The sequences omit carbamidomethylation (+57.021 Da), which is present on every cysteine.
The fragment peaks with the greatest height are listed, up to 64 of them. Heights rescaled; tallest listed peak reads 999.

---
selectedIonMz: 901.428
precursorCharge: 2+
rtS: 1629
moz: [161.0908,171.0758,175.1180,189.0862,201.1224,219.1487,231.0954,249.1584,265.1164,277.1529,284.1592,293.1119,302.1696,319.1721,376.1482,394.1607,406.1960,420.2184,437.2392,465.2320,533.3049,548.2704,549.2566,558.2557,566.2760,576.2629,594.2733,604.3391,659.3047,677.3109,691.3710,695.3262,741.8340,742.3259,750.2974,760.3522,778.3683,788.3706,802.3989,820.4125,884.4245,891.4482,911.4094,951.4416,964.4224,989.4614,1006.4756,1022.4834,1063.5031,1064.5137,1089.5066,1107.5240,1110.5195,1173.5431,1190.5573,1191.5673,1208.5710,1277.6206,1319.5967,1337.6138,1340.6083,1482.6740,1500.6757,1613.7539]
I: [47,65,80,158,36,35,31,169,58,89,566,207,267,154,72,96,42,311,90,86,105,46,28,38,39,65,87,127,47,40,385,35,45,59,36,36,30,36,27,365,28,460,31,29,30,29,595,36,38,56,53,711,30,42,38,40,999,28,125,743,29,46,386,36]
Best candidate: TSLYETTDAESAITGSR (prob. 0.99)
Modifications: none
Intensity explained: 92%
Bond coverage: 14 of 16
Order not fixed by the main ion series: T1-S2, G15-S16
Annotated peaks:
161.0908 a2
171.0758 b2-H2O
175.1180 y1
189.0862 b2
201.1224 int. SL
231.0954 int. ET
249.1584 int. LY-CO
265.1164 int. YE-CO
277.1529 int. LY
284.1592 b3-H2O
293.1119 int. YE
302.1696 b3
319.1721 y3
376.1482 int. YET-H2O
394.1607 int. YET
406.1960 int. LYE
420.2184 y4
437.2392 a4
465.2320 b4
533.3049 y5
566.2760 a5
576.2629 b5-H2O
594.2733 b5
604.3391 y6
677.3109 b6-H2O
691.3710 y7
695.3262 b6
741.8340 y14-H2O²⁺
742.3259 y14-NH3²⁺
802.3989 y8-H2O
820.4125 y8
891.4482 y9
964.4224 b9-H2O
1006.4756 y10
1089.5066 y11-H2O
1107.5240 y11
1190.5573 y12-H2O
1191.5673 y12-H2O 13C
1208.5710 y12
1319.5967 y13-H2O
1337.6138 y13
1482.6740 y14-H2O
1500.6757 y14
1613.7539 y15

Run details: organism=Nicotiana benthamiana. Sample conditions: material: leaf; treatment: biotin labelling; extract: streptavidin enrichment of biotinylated proteins. Protease for the digest: trypsin. Fragmentation was carried out by HCD, with Q Exactive as the instrument.